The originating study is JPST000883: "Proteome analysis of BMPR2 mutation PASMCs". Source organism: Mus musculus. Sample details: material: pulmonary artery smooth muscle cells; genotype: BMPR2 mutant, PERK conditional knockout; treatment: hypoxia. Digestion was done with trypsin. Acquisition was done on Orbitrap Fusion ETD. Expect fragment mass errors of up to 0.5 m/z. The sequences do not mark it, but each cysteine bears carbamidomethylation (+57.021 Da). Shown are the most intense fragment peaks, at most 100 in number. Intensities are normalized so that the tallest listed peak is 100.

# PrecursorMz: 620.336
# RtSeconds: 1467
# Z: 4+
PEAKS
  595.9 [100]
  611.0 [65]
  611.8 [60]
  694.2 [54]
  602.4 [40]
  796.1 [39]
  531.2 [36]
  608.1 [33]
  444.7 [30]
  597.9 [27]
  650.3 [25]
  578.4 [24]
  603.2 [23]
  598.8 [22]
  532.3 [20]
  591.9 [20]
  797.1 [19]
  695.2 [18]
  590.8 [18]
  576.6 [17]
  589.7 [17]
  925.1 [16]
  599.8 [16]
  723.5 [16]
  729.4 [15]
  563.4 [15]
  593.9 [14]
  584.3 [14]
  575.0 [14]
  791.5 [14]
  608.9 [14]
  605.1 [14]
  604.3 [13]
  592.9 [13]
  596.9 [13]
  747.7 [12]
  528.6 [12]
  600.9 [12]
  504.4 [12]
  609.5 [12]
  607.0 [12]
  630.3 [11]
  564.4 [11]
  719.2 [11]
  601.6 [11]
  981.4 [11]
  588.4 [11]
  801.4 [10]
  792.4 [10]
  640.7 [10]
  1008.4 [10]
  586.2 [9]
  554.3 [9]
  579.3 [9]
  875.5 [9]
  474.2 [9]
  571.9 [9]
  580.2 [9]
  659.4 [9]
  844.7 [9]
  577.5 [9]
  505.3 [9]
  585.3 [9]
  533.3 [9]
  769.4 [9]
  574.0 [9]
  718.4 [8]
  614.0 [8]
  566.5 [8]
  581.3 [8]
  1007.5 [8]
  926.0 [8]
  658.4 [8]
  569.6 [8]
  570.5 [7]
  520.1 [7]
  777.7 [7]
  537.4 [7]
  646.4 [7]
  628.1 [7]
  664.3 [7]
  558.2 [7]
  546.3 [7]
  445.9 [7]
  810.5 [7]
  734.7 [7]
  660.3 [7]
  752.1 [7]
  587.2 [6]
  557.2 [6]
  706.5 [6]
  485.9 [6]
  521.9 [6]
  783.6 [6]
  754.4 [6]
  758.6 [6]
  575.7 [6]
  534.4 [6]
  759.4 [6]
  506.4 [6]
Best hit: GGGPGPRDPPPGETHKLVVVGGGGVGK
How sure: 99%
Modifications: none | Theoretical neutral mass: 2477.3139 Da | Matched intensity: 23% | Bonds covered: 9 of 26 | Protein match: Ras-related protein R-Ras (Rras, P10833) | Position in protein: 16-42 | Order not fixed by the main ion series: G1-D8, G12-E13, T14-K16, L17-V18, G22-K27
Fragment matches: 474.2 -> y6, 531.2 -> y7, 586.2 -> b13++, 595.9 -> y19+++, 630.3 -> y8, 694.2 -> b8, 695.2 -> b8 13C, 729.4 -> y9, 747.7 -> y16++, 769.4 -> b16++, 796.1 -> y17++, 875.5 -> b18++, 925.1 -> b19++